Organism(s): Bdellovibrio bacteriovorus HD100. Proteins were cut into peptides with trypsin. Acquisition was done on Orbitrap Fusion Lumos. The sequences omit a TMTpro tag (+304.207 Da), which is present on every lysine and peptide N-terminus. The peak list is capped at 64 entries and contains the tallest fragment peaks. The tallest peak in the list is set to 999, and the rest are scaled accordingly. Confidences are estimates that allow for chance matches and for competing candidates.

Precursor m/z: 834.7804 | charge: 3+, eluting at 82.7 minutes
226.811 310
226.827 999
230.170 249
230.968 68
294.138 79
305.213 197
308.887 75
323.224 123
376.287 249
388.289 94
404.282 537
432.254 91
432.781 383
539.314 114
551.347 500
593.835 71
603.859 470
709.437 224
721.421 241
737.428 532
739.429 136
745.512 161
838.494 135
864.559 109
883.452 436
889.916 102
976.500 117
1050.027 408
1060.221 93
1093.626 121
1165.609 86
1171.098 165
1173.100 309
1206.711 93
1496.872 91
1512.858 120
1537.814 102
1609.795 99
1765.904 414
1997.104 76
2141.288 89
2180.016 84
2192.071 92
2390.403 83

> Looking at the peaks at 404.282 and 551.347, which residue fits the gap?
The interval measures 147.065 and matches phenylalanine (F), residue mass 147.068.

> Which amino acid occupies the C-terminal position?
Arginine, written R.

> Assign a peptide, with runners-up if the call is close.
{"VFWPMSEDINDKGLSR": "99%"}

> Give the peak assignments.
mz,ion
305.213,tag ion
376.287,a1
404.282,b1
432.254,y4
432.781,y5^2
551.347,b2
603.859,y8^2
709.437,a3
737.428,b3
864.559,y5
883.452,y13^2
976.500,y14^2
1050.027,y15^2
1093.626,y7
1206.711,y8
1537.814,y11
1765.904,y13

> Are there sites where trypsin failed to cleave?
The number of missed sites is 1: after K12.

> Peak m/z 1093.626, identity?
Assignment for m/z 1093.626: y7, i.e. the last 7 residues (NDKGLSR), charge 1+.

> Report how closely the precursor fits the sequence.
The calculated value is m/z 834.7817, and the resulting error is -1.6 ppm.